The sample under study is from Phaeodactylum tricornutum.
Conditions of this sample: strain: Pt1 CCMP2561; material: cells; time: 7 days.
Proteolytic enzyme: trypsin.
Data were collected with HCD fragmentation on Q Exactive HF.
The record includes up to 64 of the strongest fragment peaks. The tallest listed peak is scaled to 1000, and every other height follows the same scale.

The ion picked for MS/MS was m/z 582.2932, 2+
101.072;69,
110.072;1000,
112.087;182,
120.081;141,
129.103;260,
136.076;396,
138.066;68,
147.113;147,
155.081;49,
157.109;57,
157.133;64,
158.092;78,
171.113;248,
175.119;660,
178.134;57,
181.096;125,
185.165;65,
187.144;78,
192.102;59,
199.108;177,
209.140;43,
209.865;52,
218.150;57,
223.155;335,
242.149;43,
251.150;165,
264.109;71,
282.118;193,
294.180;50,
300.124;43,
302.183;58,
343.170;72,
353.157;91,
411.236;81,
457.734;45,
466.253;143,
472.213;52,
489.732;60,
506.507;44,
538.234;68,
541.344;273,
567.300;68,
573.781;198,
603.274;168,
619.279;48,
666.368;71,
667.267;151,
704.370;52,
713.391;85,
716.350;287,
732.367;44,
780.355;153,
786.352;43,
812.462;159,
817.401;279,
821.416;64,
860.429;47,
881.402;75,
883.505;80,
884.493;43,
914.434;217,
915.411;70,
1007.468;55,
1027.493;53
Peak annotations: 175.119 [y_1], 821.416 [y_6], 1007.468 [y_8], 343.170 [b_3], 472.213 [b_4], 619.279 [b_5], 732.367 [b_6], 860.429 [b_7], 157.109 [y_1-H2O], 158.092 [y_1-NH3], 704.370 [a_6], 573.781 [p-NH3²⁺], 101.072 [immonium Q], 112.087 [immonium R-NH3], 120.081 [immonium F]
Call: RADEFLQER, very high
Mods: none
Precursor error: -1.1 ppm
Bonds covered: 7 of 8
From protein: Uncharacterized protein (PHATRDRAFT_bd1714, B7S492)
Residues: 191-199
Further peaks fit a co-eluting peptide: SGHAVGDIPGVR/2 at m/z 582.81, with 282.118 [b_3], 353.157 [b_4], 541.344 [y_5], 713.391 [y_7], 812.462 [y_8]